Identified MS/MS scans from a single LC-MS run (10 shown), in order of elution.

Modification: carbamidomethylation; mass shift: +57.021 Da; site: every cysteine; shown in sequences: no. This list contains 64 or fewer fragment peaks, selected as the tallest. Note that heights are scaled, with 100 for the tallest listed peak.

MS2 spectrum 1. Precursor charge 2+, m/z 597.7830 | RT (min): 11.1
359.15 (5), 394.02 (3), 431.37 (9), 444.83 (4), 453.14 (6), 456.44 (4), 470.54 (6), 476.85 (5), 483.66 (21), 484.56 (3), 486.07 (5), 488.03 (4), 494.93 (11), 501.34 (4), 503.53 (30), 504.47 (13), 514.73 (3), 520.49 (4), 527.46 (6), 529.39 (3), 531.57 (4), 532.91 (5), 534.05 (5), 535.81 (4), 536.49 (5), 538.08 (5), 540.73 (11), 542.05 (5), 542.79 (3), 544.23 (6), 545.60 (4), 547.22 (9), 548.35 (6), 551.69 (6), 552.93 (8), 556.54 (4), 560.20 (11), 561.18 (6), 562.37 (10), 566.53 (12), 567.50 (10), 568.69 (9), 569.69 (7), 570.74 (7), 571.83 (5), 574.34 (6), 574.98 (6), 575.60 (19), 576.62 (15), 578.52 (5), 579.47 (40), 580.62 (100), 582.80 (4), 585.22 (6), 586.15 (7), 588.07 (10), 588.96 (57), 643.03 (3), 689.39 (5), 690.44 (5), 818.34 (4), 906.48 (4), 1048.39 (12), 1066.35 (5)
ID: TSTSEEERQK - 0.99
What each peak is:
* 359.15 = b4-18
* 431.37 = y3
* 494.93 = y8-18(2+)
* 503.53 = y8(2+)
* 547.22 = y9(2+)
* 560.20 = y4
* 588.96 = prec-18(2+)
* 689.39 = y5
* 818.34 = y6
* 1048.39 = b9

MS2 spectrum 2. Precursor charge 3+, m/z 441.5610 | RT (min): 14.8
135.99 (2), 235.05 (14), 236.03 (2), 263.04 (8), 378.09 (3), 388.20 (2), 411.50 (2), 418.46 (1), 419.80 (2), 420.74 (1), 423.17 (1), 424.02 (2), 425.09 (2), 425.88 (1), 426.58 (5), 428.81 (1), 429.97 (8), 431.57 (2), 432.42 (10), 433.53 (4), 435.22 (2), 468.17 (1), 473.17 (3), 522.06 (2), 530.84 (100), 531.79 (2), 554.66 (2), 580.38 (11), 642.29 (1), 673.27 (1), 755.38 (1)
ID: YVDSQRADLGAK - 0.90
What each peak is:
* 235.05 = a2
* 263.04 = b2
* 378.09 = b3
* 388.20 = y4
* 429.97 = y8(2+)
* 473.17 = y9(2+)
* 530.84 = y10(2+)
* 580.38 = y11(2+)

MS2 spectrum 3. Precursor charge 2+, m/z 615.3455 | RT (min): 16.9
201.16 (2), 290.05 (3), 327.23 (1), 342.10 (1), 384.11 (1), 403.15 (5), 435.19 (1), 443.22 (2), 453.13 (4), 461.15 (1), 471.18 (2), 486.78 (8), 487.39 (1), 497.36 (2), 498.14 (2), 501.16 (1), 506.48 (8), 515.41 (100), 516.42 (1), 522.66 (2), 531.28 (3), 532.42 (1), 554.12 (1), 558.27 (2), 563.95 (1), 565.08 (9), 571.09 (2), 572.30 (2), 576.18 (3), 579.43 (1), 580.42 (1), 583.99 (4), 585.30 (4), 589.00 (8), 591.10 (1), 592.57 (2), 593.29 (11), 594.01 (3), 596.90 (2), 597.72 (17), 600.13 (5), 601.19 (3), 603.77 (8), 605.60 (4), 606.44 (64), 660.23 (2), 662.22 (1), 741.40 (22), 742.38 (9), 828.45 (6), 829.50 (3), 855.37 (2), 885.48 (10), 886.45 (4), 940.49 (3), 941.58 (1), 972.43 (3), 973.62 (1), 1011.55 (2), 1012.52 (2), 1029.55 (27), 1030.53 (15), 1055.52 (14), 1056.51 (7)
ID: TVGSGSPLKIDR - 0.99
What each peak is:
* 201.16 = b2
* 290.05 = y2
* 403.15 = y3
* 471.18 = b6-18
* 486.78 = y9(2+)
* 506.48 = y10-18(2+)
* 515.41 = y10(2+)
* 531.28 = y4
* 532.42 = y4+i
* 565.08 = y11(2+)
* 606.44 = prec-18(2+)
* 741.40 = y6
* 742.38 = y6+i
* 828.45 = y7
* 829.50 = y7+i
* 885.48 = y8
* 886.45 = y8+i
* 940.49 = b10
* 941.58 = b10+i
* 972.43 = y9
* 973.62 = y9+i
* 1012.52 = y10-17
* 1029.55 = y10
* 1030.53 = y10+i
* 1055.52 = b11
* 1056.51 = b11+i

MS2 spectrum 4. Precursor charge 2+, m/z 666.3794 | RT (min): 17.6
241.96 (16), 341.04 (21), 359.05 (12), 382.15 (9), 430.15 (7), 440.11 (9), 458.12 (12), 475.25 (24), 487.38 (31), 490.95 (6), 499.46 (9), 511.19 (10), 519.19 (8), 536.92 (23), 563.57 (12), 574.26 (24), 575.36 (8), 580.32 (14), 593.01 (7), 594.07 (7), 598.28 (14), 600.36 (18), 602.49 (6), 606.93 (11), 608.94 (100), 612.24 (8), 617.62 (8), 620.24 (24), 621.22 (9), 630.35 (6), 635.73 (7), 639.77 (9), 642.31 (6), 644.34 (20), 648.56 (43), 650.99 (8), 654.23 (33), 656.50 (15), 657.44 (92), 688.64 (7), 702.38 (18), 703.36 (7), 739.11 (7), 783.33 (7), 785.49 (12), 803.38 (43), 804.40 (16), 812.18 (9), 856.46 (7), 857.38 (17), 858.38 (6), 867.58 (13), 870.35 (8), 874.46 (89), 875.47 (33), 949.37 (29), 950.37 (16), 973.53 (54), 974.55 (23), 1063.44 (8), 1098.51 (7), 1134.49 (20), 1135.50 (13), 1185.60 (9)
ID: DGSVVATKVGALSK - 0.99
What each peak is:
* 241.96 = b3-18
* 341.04 = b4-18
* 359.05 = b4
* 430.15 = a5
* 440.11 = b5-18
* 458.12 = b5
* 475.25 = y5
* 487.38 = y10(2+)
* 511.19 = b6-18
* 536.92 = y11(2+)
* 574.26 = y6
* 575.36 = y6+i
* 580.32 = y12(2+)
* 608.94 = y13(2+)
* 612.24 = b7-18
* 630.35 = b7
* 657.44 = prec-18(2+)
* 702.38 = y7
* 703.36 = y7+i
* 803.38 = y8
* 804.40 = y8+i
* 856.46 = y9-18
* 857.38 = b9
* 858.38 = b9+i
* 874.46 = y9
* 875.47 = y9+i
* 973.53 = y10
* 974.55 = y10+i
* 1098.51 = b12
* 1185.60 = b13

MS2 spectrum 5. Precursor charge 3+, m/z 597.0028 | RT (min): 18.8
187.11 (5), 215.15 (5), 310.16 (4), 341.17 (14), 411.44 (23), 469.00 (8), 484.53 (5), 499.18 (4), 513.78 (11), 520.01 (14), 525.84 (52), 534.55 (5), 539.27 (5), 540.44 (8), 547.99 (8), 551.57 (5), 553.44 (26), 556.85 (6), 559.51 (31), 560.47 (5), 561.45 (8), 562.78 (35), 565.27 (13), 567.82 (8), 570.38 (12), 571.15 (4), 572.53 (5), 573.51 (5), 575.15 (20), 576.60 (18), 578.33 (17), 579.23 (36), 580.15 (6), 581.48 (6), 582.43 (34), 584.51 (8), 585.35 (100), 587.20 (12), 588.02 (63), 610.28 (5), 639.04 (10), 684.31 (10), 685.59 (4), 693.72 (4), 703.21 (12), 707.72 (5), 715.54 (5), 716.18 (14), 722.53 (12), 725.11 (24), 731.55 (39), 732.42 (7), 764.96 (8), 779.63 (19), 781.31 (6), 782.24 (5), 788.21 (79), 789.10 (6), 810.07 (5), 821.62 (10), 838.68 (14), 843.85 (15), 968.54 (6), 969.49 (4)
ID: LTIGKLNIDHNAGTPPK - 0.99
What each peak is:
* 187.11 = a2
* 215.15 = b2
* 310.16 = b3-18
* 341.17 = y3
* 411.44 = y8(2+)
* 469.00 = y9(2+) or y13(3+)
* 499.18 = y5
* 559.51 = y16(3+)
* 570.38 = y6
* 582.43 = y11(2+)
* 610.28 = b11(2+)
* 639.04 = y12(2+)
* 684.31 = y7
* 703.21 = y13(2+)
* 716.18 = b14-18(2+)
* 722.53 = b7-18 or y14-18(2+)
* 725.11 = b14(2+)
* 731.55 = y14(2+)
* 788.21 = y15(2+)
* 821.62 = y8
* 838.68 = y16(2+)
* 968.54 = b9
* 969.49 = b9+i

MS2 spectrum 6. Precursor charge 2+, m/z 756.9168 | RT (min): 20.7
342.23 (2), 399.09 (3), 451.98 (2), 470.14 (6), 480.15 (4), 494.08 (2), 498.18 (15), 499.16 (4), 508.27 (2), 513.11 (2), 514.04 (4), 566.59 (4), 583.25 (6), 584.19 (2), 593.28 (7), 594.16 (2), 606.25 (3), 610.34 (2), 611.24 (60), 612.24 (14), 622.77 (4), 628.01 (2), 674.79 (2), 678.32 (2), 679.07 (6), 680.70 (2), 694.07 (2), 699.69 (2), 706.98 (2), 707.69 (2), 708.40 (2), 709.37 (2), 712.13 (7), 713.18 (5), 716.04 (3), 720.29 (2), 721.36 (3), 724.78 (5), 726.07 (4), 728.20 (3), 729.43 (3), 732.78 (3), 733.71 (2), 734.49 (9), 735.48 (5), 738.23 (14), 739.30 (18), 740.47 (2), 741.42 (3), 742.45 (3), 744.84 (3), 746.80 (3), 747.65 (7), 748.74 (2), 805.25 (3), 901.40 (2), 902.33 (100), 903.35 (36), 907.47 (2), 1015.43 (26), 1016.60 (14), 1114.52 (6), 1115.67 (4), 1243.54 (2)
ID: GVLEVIPAQTDAATK - 0.99
What each peak is:
* 399.09 = b4
* 470.14 = a5
* 480.15 = b5-18
* 498.18 = b5
* 499.16 = b5+i
* 508.27 = y10(2+)
* 583.25 = a6
* 593.28 = b6-18
* 594.16 = b6-18+i
* 606.25 = y6
* 611.24 = b6
* 612.24 = b6+i
* 805.25 = y8
* 902.33 = y9
* 903.35 = y9+i
* 907.47 = b9
* 1015.43 = y10
* 1016.60 = y10+i
* 1114.52 = y11
* 1115.67 = y11+i
* 1243.54 = y12

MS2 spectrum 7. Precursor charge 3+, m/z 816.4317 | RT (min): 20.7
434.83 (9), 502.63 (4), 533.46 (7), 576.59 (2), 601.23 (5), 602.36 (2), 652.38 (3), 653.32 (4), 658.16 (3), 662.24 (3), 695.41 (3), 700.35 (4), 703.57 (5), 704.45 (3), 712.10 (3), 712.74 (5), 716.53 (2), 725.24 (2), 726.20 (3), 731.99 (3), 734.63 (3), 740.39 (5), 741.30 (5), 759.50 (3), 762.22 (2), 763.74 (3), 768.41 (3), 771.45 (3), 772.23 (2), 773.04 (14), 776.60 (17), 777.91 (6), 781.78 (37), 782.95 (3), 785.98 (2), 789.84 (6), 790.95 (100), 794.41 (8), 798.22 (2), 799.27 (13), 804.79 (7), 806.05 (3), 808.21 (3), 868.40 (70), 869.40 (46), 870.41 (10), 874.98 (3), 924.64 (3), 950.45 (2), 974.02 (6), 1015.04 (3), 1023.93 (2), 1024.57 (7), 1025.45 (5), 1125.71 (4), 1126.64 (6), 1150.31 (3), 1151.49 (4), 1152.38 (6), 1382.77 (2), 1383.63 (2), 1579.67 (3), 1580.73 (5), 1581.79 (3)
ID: RFDKQFQDSGLTGVPAVVVNNR - 0.99
What each peak is:
* 434.83 = y8(2+)
* 601.23 = y5
* 602.36 = y5+i
* 700.35 = y6
* 771.45 = y7
* 781.78 = b14-18(2+) or b14-17(2+)
* 794.41 = a6
* 868.40 = y8
* 869.40 = y8+i
* 1015.04 = y19(2+)
* 1024.57 = y10
* 1025.45 = y10+i
* 1125.71 = y11
* 1152.38 = b9
* 1382.77 = y14
* 1383.63 = y14+i
* 1579.67 = b14

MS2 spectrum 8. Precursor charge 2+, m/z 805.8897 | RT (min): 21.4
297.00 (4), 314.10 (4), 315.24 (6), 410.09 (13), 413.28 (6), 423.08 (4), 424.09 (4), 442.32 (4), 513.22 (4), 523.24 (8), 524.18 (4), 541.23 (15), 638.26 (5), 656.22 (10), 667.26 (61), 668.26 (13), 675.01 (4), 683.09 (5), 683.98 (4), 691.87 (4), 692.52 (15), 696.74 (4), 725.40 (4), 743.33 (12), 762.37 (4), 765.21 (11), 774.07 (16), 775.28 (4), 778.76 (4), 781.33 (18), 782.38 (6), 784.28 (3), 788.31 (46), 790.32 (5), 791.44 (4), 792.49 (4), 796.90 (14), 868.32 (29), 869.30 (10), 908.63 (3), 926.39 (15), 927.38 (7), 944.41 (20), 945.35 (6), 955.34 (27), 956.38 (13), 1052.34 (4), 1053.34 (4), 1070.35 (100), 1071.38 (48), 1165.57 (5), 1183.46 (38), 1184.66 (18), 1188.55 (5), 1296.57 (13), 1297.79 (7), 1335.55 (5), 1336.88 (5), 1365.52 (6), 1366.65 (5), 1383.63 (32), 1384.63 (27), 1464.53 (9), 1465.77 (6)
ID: VQSLLDSSNPFM[+15.9949]EK - 0.99
What each peak is:
* 297.00 = b3-18
* 315.24 = b3
* 410.09 = b4-18
* 423.08 = y3
* 513.22 = a5
* 523.24 = b5-18
* 541.23 = b5
* 638.26 = b6-18
* 656.22 = b6
* 667.26 = y5
* 668.26 = y5+i
* 692.52 = y12(2+)
* 725.40 = b7-18
* 743.33 = b7
* 781.33 = y6
* 782.38 = y6+i
* 796.90 = prec-18(2+)
* 868.32 = y7
* 869.30 = y7+i
* 926.39 = b9-18
* 944.41 = b9
* 945.35 = b9+i
* 955.34 = y8
* 956.38 = y8+i
* 1052.34 = y9-18
* 1070.35 = y9
* 1071.38 = y9+i
* 1165.57 = y10-18
* 1183.46 = y10
* 1184.66 = y10+i
* 1188.55 = b11
* 1296.57 = y11
* 1335.55 = b12
* 1365.52 = y12-18
* 1383.63 = y12
* 1384.63 = y12+i
* 1464.53 = b13

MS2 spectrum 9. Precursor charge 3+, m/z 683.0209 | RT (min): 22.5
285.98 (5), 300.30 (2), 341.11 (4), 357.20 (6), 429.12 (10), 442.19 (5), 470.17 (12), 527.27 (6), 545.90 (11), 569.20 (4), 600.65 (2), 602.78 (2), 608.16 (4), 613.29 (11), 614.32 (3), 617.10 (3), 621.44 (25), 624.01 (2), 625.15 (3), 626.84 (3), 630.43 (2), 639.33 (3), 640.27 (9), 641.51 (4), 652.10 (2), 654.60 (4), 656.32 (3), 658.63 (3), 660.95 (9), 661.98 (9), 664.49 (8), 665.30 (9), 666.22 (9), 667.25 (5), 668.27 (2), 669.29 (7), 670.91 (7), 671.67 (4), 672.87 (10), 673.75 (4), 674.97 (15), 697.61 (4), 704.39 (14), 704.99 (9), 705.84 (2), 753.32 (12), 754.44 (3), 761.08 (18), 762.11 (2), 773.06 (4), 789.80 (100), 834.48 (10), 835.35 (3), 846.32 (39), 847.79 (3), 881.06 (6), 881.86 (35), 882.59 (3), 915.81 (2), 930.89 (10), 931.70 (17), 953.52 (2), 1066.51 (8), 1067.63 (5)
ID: GEVAIGIGFLHDYSLEQAK - 0.99
What each peak is:
* 285.98 = b3
* 357.20 = b4
* 527.27 = b6
* 545.90 = y9(2+)
* 640.27 = b7
* 704.39 = y12(2+)
* 761.08 = y13(2+)
* 789.80 = y14(2+)
* 846.32 = y15(2+)
* 881.86 = y16(2+)
* 930.89 = y17(2+)
* 953.52 = y8

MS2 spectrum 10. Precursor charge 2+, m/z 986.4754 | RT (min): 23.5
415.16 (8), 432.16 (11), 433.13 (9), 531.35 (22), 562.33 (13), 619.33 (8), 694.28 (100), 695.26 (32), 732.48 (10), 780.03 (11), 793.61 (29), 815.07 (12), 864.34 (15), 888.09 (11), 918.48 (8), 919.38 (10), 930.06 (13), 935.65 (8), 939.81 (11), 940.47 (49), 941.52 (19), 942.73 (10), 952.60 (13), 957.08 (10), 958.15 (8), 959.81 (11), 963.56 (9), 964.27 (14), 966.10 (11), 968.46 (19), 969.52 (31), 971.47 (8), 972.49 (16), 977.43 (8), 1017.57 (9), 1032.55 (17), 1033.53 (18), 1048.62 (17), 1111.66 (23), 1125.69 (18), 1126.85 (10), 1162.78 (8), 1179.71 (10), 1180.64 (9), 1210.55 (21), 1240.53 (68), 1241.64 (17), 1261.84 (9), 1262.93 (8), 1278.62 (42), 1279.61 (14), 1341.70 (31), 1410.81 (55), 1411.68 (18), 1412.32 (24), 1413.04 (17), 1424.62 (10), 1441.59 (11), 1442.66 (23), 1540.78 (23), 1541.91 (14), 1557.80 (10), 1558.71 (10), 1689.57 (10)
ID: DEVAFGIDNAFVYVQER - 0.99
What each peak is:
* 415.16 = b4
* 432.16 = y3
* 531.35 = y4
* 562.33 = b5
* 619.33 = b6
* 694.28 = y5
* 695.26 = y5+i
* 732.48 = b7
* 793.61 = y6
* 815.07 = y14(2+)
* 940.47 = y7
* 941.52 = y7+i
* 977.43 = prec-18(2+)
* 1032.55 = b10
* 1125.69 = y9
* 1126.85 = y9+i
* 1162.78 = b11-17
* 1179.71 = b11
* 1180.64 = b11+i
* 1240.53 = y10
* 1241.64 = y10+i
* 1278.62 = b12
* 1279.61 = b12+i
* 1410.81 = y12
* 1411.68 = y12+i
* 1424.62 = b13-17
* 1441.59 = b13
* 1540.78 = b14
* 1541.91 = b14+i
* 1557.80 = y13
* 1558.71 = y13+i

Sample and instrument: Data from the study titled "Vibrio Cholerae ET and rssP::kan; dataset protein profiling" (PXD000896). This sample is of Vibrio cholerae origin. Pooled culture supernatants (20 µg protein) run on 10% Bis-Tris gel, cut into ten segments, reduced, alkylated, trypsin-digested; nanoLC-MS/MS on NanoAcquity with LTQ Orbitrap Velos, data-dependent top-15 acquisition. Proteolysis: trypsin. Acquired on LTQ Orbitrap Velos. MS2 resolution: low (0.5 m/z tolerance).